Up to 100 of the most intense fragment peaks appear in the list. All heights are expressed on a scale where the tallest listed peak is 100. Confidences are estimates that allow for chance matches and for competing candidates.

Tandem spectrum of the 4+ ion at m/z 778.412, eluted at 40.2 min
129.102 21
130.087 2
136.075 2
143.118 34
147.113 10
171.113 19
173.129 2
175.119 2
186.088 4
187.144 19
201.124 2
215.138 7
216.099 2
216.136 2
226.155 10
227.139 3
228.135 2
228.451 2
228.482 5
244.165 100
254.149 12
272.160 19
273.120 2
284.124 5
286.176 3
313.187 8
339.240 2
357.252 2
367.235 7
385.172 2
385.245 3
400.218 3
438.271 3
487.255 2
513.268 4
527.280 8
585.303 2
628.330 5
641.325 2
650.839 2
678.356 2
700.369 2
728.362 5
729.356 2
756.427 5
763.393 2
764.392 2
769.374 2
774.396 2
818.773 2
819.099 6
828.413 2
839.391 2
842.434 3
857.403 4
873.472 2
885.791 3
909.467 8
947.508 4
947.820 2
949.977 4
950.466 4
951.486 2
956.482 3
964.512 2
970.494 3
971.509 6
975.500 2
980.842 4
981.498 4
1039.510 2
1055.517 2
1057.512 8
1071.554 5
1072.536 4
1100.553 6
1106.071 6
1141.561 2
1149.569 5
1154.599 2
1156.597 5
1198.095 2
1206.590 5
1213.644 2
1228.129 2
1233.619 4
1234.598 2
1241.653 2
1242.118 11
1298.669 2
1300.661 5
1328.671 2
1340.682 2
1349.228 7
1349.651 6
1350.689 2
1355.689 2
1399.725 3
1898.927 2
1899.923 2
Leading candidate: AVTIANSPSKPSEKDSVVSLESQKTPADPK (99%)
Modifications: none | Monoisotopic mass: 3109.6143 Da | Bond coverage: 17 of 29 | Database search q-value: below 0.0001 | Taxon: Homo sapiens | Observed mass: 3109.619 Da | Order not fixed by the main ion series: A1-V2, N6-S7, P8-K10, P11-D15, S16-V17, S22-Q23, P26-D28
Annotated peaks: 244.165 -> y2; 143.118 -> a2; 129.102 -> y1-H2O; 187.144 -> int(TI-CO); 171.113 -> b2; 272.160 -> b3; 254.149 -> b3-H2O; 226.155 -> y2-H2O; 147.113 -> y1; 909.467 -> y26³⁺; 313.187 -> int(PSK); 527.280 -> y5; 367.235 -> b4-H2O; 215.138 -> int(TI); 1100.553 -> y10; 971.509 -> y9; 628.330 -> y6; 284.124 -> int(PAD); 756.427 -> y7; 1071.554 -> y20²⁺; 1300.661 -> y12; 980.842 -> y28³⁺; 1233.619 -> b24-NH3²⁺; 186.088 -> int(AN); 956.482 -> b28³⁺; 385.245 -> b4; 842.434 -> y16-NH3²⁺; 227.139 -> y2-NH3; 286.176 -> int(TIA); 400.218 -> int(TIAN); 970.494 -> y18-H2O²⁺; 885.791 -> y25³⁺; 1399.725 -> y13; 438.271 -> b5-H2O; 700.369 -> y13²⁺; 385.172 -> int(TPAD); 650.839 -> y12²⁺; 273.120 -> int(ANS); 173.129 -> int(VT-CO); 216.099 -> int(SQ); 201.124 -> int(VT); 216.136 -> int(SK); 357.252 -> a4; 130.087 -> y1-NH3; 1213.644 -> y11; 763.393 -> b15²⁺; 818.773 -> y23³⁺

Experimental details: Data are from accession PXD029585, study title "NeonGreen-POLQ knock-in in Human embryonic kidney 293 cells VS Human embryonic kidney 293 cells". The sample derives from Homo sapiens. Sample conditions: strain: HEK-293T; material: nuclear extract; extract: mNeonGreen-Trap immunoprecipitation. Proteins were digested with trypsin. Instrument: Orbitrap Exploris 480; fragmentation: HCD.